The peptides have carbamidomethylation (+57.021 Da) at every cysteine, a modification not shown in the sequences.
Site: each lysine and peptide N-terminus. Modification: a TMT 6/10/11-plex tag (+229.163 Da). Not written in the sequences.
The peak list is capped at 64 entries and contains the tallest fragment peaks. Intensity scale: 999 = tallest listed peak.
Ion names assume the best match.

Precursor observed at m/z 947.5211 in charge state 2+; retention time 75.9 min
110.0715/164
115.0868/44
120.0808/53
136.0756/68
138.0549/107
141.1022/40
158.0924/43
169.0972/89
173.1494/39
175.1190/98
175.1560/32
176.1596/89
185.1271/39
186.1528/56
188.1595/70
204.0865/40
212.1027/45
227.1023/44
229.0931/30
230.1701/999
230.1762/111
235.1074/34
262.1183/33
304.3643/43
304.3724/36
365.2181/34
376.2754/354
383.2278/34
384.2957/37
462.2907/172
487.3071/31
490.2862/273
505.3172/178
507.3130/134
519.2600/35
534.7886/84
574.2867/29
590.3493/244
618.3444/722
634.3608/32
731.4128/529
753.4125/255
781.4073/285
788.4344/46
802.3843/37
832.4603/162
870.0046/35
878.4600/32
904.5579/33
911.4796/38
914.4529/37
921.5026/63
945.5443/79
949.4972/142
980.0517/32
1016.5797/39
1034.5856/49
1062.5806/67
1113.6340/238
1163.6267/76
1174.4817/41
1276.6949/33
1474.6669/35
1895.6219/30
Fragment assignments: y1 at 376.2754 | y2 at 505.3172 | y3 at 634.3608 | y4 at 731.4128 | y5 at 832.4603 | y6 at 945.5443 | y7 at 1016.5797 | y8 at 1113.6340 | y9 at 1276.6949 | b2 at 490.2862 | b3 at 618.3444 | b4 at 781.4073 | b5 at 878.4600 | b6 at 949.4972 | b7 at 1062.5806 | b8 at 1163.6267 | y2-H2O at 487.3071 | a2 at 462.2907 | a3 at 590.3493 | a4 at 753.4125 | a6 at 921.5026 | a7 at 1034.5856 | PA-CO internal at 141.1022 | PA internal at 169.0972 | AL internal at 185.1271 | PE internal at 227.1023 | PALT internal at 383.2278 | Y immonium at 136.0756 | cleaved tag at 230.1701
Possible peptides:
1. PYQYPALTPEQ(deam)K: 99%
Modifications: deamidation on Q11
Calculated mass: 1893.0290 Da
Precursor mass error: -0.7 ppm
Cleavages seen: 10 of 11
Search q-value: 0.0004
Precursor neutral mass: 1893.028 Da
Order not shown by the fragments: P1-Y2

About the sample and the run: Organism of origin: Homo sapiens. Conditions of this sample: run type: fraction series; material: cells; fraction: 3. For digestion, trypsin was used. Instrument: Q Exactive HF; fragmentation: HCD.